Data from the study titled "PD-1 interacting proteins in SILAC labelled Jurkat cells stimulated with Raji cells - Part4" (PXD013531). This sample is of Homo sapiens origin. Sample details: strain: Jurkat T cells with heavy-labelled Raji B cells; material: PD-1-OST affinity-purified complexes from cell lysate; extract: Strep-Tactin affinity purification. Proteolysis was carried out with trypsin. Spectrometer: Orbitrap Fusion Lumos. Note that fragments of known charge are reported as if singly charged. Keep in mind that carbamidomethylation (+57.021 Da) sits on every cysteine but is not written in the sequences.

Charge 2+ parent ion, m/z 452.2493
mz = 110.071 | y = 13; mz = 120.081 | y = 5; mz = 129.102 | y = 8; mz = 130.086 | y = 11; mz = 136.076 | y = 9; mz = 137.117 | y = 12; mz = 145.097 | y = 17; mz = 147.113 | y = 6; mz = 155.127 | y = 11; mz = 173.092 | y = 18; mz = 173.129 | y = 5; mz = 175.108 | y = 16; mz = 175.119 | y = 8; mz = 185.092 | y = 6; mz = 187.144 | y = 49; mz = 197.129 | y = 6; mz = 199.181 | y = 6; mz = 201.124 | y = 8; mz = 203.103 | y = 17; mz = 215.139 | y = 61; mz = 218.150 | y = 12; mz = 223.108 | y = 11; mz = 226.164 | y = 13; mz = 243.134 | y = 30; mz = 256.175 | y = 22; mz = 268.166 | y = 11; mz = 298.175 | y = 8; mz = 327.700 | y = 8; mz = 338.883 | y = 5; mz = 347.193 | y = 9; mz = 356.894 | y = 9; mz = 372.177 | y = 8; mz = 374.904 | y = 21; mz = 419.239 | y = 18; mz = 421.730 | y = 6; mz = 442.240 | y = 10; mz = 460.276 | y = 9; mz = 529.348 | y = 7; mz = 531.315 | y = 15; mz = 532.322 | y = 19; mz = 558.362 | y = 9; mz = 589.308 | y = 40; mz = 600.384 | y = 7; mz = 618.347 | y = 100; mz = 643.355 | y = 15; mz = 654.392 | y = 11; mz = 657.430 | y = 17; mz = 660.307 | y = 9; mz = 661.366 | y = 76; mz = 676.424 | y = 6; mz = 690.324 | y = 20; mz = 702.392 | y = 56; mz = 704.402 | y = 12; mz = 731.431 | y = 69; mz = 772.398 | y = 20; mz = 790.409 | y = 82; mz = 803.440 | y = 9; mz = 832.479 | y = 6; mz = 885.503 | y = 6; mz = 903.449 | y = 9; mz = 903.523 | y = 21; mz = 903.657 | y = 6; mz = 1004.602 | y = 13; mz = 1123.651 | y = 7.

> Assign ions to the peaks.
mz,ion
136.076,imm(Y)
137.117,y1-H2O
155.127,y1
215.139,a2
243.134,b2
256.175,y2
372.177,b3
419.239,y3
532.322,y4
643.355,y5-H2O
661.366,y5
772.398,y6-H2O
790.409,y6

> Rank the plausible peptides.
#1 LEELYTK[Label:13C(6)15N(2)] (confidence 99%)

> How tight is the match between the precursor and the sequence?
The calculated m/z equals 452.2493; accordingly, the error equals 0.0 ppm.

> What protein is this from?
26S proteasome non-ATPase regulatory subunit 13 (PSMD13, Q9UNM6), residues 25 to 31.